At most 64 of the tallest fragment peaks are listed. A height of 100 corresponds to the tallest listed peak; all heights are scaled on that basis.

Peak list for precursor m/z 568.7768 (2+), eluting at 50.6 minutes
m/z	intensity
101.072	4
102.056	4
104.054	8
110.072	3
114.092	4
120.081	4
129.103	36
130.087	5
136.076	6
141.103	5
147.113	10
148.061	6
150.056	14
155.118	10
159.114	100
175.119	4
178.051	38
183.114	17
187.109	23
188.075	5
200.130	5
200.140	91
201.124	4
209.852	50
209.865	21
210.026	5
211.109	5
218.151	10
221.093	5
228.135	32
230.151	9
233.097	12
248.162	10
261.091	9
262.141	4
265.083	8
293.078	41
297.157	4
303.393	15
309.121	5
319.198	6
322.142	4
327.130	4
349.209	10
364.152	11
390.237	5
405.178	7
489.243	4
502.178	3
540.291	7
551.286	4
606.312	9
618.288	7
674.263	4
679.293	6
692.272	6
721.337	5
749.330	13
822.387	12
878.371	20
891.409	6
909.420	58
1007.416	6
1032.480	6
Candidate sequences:
  NLSTDTDATKA, probability 0.99
Elemental formula: C45H77N13O21
Calculated mass: 1135.5357 Da
Mass error: +2.9 ppm
Explained intensity: 28%
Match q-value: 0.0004
Protein: EG:100G10.7 protein (Spg7, O76867)
Taxon: Drosophila melanogaster
Measured neutral mass: 1135.539 Da
Residues whose order the peaks leave open: N1-L2, T6-D7, K10-A11
Fragment matches:
mz,ion
218.15,y2 +KA
319.20,y3 +T
390.24,y4 +A
606.31,y6 +TD
721.34,y7 +D
822.39,y8 +T
909.42,y9 +S
228.14,b2 +NL
201.12,y2-17
891.41,y9-18
211.11,b2-17
297.16,b3-18
200.14,a2

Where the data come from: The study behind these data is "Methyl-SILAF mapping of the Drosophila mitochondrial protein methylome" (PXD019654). Species of origin: Drosophila melanogaster. Protease: trypsin. How were the ions fragmented? By HCD.